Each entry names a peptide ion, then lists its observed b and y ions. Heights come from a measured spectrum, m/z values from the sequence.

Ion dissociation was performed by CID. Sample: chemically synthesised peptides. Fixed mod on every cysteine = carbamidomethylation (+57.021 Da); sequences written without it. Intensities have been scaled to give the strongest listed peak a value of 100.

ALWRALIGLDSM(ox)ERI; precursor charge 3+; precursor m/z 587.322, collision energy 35
185.13	5	b2
282.64	1	y4(2+)
288.20	8	y2
299.68	2	b5(2+)
326.16	8	y5(2+)
356.22	12	b6(2+)
371.21	4	b3
383.67	8	y6(2+)
412.76	30	b7(2+)
417.25	30	y3
440.22	13	y7(2+)
441.27	23	b8(2+)
468.73	38	y8(2+)
497.81	69	b9(2+)
525.27	24	y9(2+)
527.31	7	b4
555.33	36	b10(2+)
564.28	26	y4
581.81	5	y10(2+)
598.35	8	b5
617.33	2	y11(2+)
651.31	30	y5
672.36	17	b12(2+)
695.38	4	y12(2+)
711.43	32	b6
736.88	69	b13(2+)
766.34	72	y6
788.42	39	y13(2+)
814.93	100	b14(2+)
824.51	50	b7
844.96	3	y14(2+)
879.42	7	y7
881.54	27	b8
936.45	29	y8
994.62	10	b9
1049.53	4	y9
1109.65	4	b10

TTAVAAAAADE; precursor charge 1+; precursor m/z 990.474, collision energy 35
444.25	2	b5
476.20	4	y5
515.28	12	b6
547.24	12	y6
586.32	34	b7
618.27	13	y7
657.36	67	b8
717.34	6	y8
728.39	95	b9
788.38	5	y9
843.42	100	b10

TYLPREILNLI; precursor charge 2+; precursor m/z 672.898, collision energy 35
245.19	12	y2
265.12	24	b2
359.23	8	y3
378.20	17	b3
472.31	12	y4
475.26	2	b4
484.30	8	y8(2+)
540.84	41	y9(2+)
550.81	66	b9(2+)
585.40	6	y5
607.35	100	b10(2+)
631.36	3	b5
760.40	3	b6
870.54	2	y7
873.48	17	b7
967.59	48	y8
986.57	28	b8
1080.68	16	y9
1100.61	26	b9
1213.69	5	b10

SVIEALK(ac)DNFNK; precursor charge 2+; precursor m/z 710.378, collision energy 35
261.16	17	y2
300.19	11	b3
408.22	20	y3
429.23	13	b4
496.26	2	y8(2+)
500.27	27	b5
522.27	32	y4
560.79	6	y9(2+)
613.36	48	b6
617.33	69	y10(2+)
637.29	100	y5
783.46	75	b7
807.40	86	y6
898.49	29	b8
920.48	55	y7
991.52	51	y8
1012.53	22	b9
1120.56	38	y9
1159.60	46	b10
1233.65	10	y10
1273.64	31	b11

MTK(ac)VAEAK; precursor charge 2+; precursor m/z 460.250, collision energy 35
147.11	6	y1
218.15	49	y2
233.10	23	b2
259.15	1	y5(2+)
287.16	2	b5(2+)
344.21	18	y6(2+)
347.19	13	y3
351.68	3	b6(2+)
387.20	2	b7(2+)
394.73	34	y7(2+)
403.20	27	b3
418.23	39	y4
502.27	29	b4
517.30	58	y5
573.31	9	b5
687.40	100	y6
702.35	31	b6
773.39	9	b7
788.45	42	y7

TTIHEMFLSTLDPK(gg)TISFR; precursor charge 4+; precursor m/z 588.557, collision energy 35
203.10	2	b2
227.13	1	b4(2+)
261.66	3	y4(2+)
312.18	3	y5(2+)
322.19	3	y2
357.17	2	b6(2+)
359.86	1	y8(3+)
409.22	23	y3
430.70	7	b7(2+)
431.24	10	y10(3+)
433.25	2	y6(2+)
453.25	4	b4
460.25	12	y11(3+)
481.77	100	y7(2+)
487.24	28	b8(2+)
497.94	9	y12(3+)
522.30	17	y4
530.76	19	b9(2+)
539.29	23	y8(2+)
546.97	4	y13(3+)
576.96	7	b14(3+)
581.28	2	b10(2+)
595.83	14	y9(2+)
610.64	3	b15(3+)
623.35	19	y5
633.66	1	y15(3+)
637.83	9	b11(2+)
646.35	34	y10(2+)
648.34	2	b16(3+)
677.35	14	b17(3+)
679.35	4	y16(3+)
689.87	63	y11(2+)
695.34	16	b12(2+)
713.33	9	b6
717.04	25	y17(3+)
726.37	2	b18(3+)
743.87	3	b13(2+)
746.41	13	y12(2+)
750.72	3	y18(3+)
819.95	2	y13(2+)
860.40	20	b7
865.49	7	y6
915.46	4	b15(2+)
962.54	3	y7
972.00	1	b16(2+)
973.48	12	b8
1060.51	2	b9

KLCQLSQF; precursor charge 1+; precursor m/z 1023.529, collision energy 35
294.14	1	y2
381.18	2	y3
402.22	33	b3
494.26	3	y4
530.28	7	b4
622.32	6	y5
643.36	40	b5
730.39	37	b6
782.35	13	y6
858.45	100	b7
895.43	7	y7